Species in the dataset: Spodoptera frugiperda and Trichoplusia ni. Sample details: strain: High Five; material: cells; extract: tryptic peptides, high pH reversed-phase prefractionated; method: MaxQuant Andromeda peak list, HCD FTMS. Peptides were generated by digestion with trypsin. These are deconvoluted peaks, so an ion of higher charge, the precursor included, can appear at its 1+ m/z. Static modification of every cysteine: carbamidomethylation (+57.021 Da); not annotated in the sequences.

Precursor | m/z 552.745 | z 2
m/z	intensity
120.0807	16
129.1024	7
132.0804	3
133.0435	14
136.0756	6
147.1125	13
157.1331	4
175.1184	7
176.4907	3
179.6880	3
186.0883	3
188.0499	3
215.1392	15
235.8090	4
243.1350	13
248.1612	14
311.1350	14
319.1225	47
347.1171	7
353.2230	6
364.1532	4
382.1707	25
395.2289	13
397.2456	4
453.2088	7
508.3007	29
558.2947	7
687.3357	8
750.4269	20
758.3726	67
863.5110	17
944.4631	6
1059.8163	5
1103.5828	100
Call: CWAEYFTK (99%)
Chemical formula: C52H69N11O14S
Calculated monoisotopic mass: 1103.4746 Da
Share of listed intensity explained: 44%
Bond coverage: 7 of 7
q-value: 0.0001
Order taken from the database: none
Fragment assignments: Imm-F = 120.08, y1-H2O+ = 129.10, a1+ = 133.04, Imm-Y = 136.08, y1+ = 147.11, y2+ = 248.16, a2+ = 319.12, b2+ = 347.12, internal-AEY = 364.15, y3+ = 395.23, y4+ = 558.29, y5+ = 687.34, y6+ = 758.37, y7+ = 944.46